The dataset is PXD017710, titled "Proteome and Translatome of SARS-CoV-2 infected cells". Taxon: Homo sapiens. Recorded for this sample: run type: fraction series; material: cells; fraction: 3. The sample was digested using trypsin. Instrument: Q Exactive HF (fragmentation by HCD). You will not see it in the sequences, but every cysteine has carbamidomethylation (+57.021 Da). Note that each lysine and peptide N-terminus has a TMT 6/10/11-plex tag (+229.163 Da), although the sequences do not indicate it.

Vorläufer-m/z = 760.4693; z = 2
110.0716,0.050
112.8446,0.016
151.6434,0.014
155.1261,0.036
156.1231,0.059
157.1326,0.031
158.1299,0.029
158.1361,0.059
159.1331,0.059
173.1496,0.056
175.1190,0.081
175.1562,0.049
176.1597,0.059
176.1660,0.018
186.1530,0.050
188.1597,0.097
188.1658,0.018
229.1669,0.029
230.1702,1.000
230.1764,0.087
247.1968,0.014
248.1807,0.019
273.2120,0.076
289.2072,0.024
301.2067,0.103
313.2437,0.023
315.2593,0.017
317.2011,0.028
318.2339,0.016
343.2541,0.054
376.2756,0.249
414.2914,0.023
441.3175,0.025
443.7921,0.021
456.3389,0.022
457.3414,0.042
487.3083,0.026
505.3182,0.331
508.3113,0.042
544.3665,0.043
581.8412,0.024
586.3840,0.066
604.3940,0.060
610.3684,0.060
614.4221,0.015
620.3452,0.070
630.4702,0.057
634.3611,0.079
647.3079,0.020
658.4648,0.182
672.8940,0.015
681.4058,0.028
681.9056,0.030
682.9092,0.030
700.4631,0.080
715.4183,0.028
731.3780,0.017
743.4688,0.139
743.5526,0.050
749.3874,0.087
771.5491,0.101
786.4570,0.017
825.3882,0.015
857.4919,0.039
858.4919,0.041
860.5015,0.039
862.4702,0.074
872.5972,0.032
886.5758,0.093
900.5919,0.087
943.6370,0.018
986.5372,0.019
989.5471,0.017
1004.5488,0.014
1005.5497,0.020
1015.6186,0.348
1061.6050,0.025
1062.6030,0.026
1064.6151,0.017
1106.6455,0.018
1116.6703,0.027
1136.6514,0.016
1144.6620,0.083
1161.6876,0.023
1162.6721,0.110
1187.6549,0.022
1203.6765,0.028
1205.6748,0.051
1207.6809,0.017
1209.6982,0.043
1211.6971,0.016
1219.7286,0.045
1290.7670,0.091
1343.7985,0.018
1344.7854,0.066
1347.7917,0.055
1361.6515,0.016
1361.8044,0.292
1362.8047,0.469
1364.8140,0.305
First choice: AKIEDEK
Confidence: leaning, 80%
Competing matches: ALKDEEK (doubtful, 15%)
More than one peptide fits the precursor and some of the fragments.
Observed mass: 1518.924 Da
Marked peaks for the first candidate: whole tag (230.1702); a1 (273.2120); b1 (301.2067); y1 (376.2756); y2-H2O (487.3083); y2 (505.3182); b5^2 (508.3113); y6^2 (610.3684); y3 (620.3452); a2 (630.4702); b2 (658.4648); internal-KIED (715.4183); y4-H2O (731.3780); a3 (743.5526); y4 (749.3874); b3 (771.5491); y5 (862.4702); a4 (872.5972); b4 (900.5919); b5 (1015.6186); a6 (1116.6703); b6 (1144.6620); y6 (1219.7286)